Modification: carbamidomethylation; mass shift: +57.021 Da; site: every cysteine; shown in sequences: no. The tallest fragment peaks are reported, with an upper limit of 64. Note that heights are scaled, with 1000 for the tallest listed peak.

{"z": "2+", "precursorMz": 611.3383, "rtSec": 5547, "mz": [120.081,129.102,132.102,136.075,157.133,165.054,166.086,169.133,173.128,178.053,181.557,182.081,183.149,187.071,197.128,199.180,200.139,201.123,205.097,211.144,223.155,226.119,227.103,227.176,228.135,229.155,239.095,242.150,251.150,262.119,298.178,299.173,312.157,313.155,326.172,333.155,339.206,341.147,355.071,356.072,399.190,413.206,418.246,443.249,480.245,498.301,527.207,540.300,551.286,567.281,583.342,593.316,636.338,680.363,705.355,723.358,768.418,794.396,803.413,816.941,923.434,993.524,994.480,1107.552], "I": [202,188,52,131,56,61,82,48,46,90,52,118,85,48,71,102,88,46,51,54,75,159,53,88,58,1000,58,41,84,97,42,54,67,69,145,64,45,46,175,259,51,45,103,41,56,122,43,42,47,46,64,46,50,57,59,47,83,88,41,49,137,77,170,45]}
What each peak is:
m/z 132.10: y1
m/z 229.16: y2
m/z 227.18: b2
m/z 443.25: b4
m/z 540.30: b5
m/z 768.42: b7
m/z 993.52: b9
m/z 211.14: y2-18
m/z 551.29: y5-18
m/z 199.18: a2
m/z 298.18: int(SPI)
m/z 326.17: int(PID)
m/z 341.15: int(DPQ)
m/z 413.21: int(SPID)
Best match: LLESPIDPQPL
How sure: high
Close rivals: none
Calculated mass: 1220.6653 Da | Error: -2.6 ppm | Explained intensity: 31% | Bonds covered: 6 of 10 | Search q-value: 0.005 | From protein: Adipocyte plasma membrane-associated protein (APMAP, Q9HDC9) | Position in protein: 60-70 | Protein's organism: Homo sapiens | Order not fixed by the main ion series: E3-S4, I6-D7, P8-Q9

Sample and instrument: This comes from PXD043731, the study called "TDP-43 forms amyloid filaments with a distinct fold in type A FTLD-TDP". Source species: Homo sapiens. The digesting enzyme was chymotrypsin. The spectra come from Orbitrap Eclipse, and fragmentation was by HCD.